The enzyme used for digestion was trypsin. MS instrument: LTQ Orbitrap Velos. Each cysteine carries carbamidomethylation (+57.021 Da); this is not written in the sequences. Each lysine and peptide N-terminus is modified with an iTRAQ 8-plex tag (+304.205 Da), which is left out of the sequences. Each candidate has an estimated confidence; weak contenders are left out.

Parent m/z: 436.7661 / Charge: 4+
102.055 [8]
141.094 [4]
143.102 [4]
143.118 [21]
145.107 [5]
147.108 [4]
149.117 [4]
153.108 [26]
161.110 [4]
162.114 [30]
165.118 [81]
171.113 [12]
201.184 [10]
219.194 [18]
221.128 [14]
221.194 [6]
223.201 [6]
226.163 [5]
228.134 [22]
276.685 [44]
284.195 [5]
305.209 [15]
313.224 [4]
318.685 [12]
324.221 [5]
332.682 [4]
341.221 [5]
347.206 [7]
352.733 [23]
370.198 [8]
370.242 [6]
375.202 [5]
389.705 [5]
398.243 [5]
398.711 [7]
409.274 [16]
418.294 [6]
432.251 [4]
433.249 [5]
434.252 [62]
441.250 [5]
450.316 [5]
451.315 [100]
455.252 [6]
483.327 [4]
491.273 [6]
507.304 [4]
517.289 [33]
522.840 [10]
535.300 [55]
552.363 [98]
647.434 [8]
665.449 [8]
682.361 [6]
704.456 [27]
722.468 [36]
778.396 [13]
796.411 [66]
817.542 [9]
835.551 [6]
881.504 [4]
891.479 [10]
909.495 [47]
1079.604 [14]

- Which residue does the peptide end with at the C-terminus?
  Lysine (K)

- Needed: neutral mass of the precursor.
  1743.035 Da; that is (m/z − 1.00728) times 4.

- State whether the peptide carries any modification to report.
  None to report.

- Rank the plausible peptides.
  ETFGGILGLTK, 99%

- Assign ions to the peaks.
  Imm-E at 102.06, int. GI-CO at 143.12, int. GI at 171.11, y1++ at 226.16, int. GGI at 228.13, y2++ at 276.69, int. GIL at 284.20, intact tag at 305.21, y3-H2O++ at 324.22, y4-H2O++ at 352.73, int. FGGI at 375.20, y5-H2O++ at 409.27, b1 at 434.25, y1 at 451.32, a2 at 507.30, b2-H2O at 517.29, y8-H2O++ at 522.84, b2 at 535.30, y2 at 552.36, y3-H2O at 647.43, y3 at 665.45, b3 at 682.36, y4-H2O at 704.46, y4 at 722.47, b5-H2O at 778.40, b5 at 796.41, y5-H2O at 817.54, y5 at 835.55, a6 at 881.50, b6-H2O at 891.48, b6 at 909.50, b8 at 1079.60

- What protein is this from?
  Translocator of the inner chloroplast envelope membrane 110k (Tic110, B7GEF3), residues 917 to 927.

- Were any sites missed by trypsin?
  None.

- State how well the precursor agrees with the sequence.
  The mass error is -2.2 ppm, as the calculated m/z is 436.7671.

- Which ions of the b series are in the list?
  b1, b2, b3, b5, b6 and b8.